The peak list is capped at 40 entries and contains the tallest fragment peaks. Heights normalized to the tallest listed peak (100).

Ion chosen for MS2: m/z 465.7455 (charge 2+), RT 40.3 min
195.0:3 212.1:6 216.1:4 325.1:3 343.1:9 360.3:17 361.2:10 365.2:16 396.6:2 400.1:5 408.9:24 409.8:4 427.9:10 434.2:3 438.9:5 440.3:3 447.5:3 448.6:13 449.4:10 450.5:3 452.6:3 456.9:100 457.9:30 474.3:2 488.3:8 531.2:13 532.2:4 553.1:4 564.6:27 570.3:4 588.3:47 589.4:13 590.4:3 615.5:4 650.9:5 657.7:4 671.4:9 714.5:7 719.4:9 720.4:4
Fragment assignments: 361.2 y3 +SVR; 474.3 y4 +I; 531.2 y5 +G; 588.3 y6 +G; 719.4 y7 +M; 360.3 y7(2+); 408.9 y8(2+) +P; 212.1 b2 +NP; 343.1 b3 +M; 400.1 b4 +G; 195.0 b2-NH3; 325.1 b3-H2O; 553.1 b6-NH3; 456.9 prec-H2O(2+); 532.2 y5 M+1; 589.4 y6 M+1; 720.4 y7 M+1
Proposed sequence: NPMGGISVR (99%)
Mods: none
Monoisotopic mass: 929.4753 Da
Error: +1.2 ppm
Explained intensity: 61%
Cleavages seen: 6 of 8
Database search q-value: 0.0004
Residues whose order the peaks leave open: S7-R9

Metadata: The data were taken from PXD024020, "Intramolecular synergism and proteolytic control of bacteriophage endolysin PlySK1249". Species listed for the study: Streptococcus agalactiae FSL S3-026 and Streptococcus dysgalactiae subsp. equisimilis SK1249. enzyme=trypsin. Fragment masses are of low resolution, good to about 0.5 m/z.